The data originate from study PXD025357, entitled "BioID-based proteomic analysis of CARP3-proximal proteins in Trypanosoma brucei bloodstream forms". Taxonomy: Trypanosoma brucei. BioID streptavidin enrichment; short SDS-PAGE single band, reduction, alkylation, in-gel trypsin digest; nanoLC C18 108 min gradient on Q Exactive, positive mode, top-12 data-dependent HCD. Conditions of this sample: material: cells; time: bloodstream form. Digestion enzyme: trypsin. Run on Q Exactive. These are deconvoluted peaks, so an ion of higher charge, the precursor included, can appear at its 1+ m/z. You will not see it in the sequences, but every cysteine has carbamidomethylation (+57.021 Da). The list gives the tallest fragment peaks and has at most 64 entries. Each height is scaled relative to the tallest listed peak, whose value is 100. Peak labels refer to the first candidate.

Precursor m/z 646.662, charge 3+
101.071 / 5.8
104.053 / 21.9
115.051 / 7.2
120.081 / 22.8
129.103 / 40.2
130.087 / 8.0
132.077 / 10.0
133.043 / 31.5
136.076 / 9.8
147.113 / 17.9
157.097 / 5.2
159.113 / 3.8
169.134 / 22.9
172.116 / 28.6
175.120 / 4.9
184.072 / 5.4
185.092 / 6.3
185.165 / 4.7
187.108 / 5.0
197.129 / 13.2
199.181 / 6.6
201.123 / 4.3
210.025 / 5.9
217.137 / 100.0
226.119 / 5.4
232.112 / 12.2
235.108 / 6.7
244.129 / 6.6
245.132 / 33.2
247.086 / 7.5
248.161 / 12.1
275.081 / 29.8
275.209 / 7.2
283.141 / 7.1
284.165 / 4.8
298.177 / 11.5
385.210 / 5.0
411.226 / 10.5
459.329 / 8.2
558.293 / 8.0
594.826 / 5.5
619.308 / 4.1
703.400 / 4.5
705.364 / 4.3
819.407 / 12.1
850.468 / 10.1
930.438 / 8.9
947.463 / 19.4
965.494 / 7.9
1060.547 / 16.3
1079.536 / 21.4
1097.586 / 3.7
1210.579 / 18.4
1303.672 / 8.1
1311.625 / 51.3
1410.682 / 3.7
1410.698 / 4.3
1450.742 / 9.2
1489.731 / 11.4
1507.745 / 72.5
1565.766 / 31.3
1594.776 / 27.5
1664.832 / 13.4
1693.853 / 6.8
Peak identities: 104.053 is Imm-M; 120.081 is Imm-F; 129.103 is y1-H2O; 130.087 is y1-NH3; 147.113 is y1; 157.097 is internal SP-CO; 159.113 is internal VS-CO; 169.134 is internal PV-CO; 185.092 is internal SP; 187.108 is internal VS; 197.129 is internal PV; 201.123 is internal VT; 217.137 is a2; 245.132 is b2; 275.209 is y2; 298.177 is internal PVT; 385.210 is internal SPVT; 459.329 is y4; 703.400 is y6; 850.468 is y7; 965.494 is y8; 1079.536 is y9; 1210.579 is y10; 1311.625 is y11; 1410.698 is y12; 1489.731 is y13-H2O; 1507.745 is y13; 1594.776 is y14; 1693.853 is y15
Candidates:
1. MIVSPVTMNDFEDALKK (prob. 0.99)
Mods: none | Molecular formula: C85H140N20O27S2 | Calculated monoisotopic mass: 1936.9638 Da | Bonds covered: 13 of 16 | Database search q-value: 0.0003 | Organism: Trypanosoma brucei | Precursor neutral mass: 1936.964 Da